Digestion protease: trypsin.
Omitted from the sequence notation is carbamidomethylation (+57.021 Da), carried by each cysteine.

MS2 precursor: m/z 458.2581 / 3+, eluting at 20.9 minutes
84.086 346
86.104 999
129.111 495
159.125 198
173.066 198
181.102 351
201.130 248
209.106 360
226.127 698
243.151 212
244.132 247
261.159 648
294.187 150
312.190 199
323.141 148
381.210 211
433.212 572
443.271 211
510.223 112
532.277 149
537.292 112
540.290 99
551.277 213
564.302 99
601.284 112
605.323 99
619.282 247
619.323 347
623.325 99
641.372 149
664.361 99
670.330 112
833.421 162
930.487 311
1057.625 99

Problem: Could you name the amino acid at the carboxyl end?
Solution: It is lysine (K).

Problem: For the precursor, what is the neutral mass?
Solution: Taking the proton mass 1.00728 off the m/z and then multiplying by 3 gives 1371.752 Da.

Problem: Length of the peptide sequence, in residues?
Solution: It has 13 residues.

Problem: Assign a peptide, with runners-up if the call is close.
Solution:
* LSNKPTISVGDNK (prob. 0.99)

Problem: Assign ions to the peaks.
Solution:
b2 201.13
y2-NH3 244.13
y2 261.16
y4 433.21
b4 443.27
y5 532.28
y6-H2O 601.28
b12-NH3^2 605.32
y6 619.32
b6 641.37
y8 833.42
y9 930.49